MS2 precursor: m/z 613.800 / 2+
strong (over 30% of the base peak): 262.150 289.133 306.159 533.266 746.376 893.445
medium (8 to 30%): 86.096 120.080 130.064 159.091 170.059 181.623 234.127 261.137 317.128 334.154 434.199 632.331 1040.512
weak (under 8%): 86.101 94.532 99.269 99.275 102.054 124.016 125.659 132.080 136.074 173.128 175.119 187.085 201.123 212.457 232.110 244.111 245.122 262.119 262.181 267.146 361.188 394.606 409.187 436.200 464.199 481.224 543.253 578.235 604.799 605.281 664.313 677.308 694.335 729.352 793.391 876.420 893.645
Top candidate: WFFNVVGDSR
Assignment confidence: 0.99
PTMs: none | Measured neutral mass: 1225.585 Da | Order taken from the database: G7-D8
Ion assignments:
imm(F): 120.080
imm(W): 159.091
y1: 175.119
y2-NH3: 245.122
FN internal: 262.119
y2: 262.150
a2: 306.159
b2: 334.154
FNV internal: 361.188
FFN internal: 409.187
y4: 434.199
b3: 481.224
y5: 533.266
b4-NH3: 578.235
parent-H2O 2+: 604.799
parent-NH3 2+: 605.281
y6: 632.331
b5-NH3: 677.308
b5: 694.335
y7-NH3: 729.352
y7: 746.376
y8-NH3: 876.420
y8: 893.445
y9: 1040.512

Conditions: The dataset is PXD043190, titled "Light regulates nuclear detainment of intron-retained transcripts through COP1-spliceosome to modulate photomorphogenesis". The origin of the sample is Arabidopsis thaliana. Experimental condition: genotype: DCS2 overexpression (YFP tag); treatment: immunoprecipitation bait DCS2 (YFP tag). The digest was prepared with trypsin. Instrument used: Orbitrap Fusion. Fragmentation used: HCD.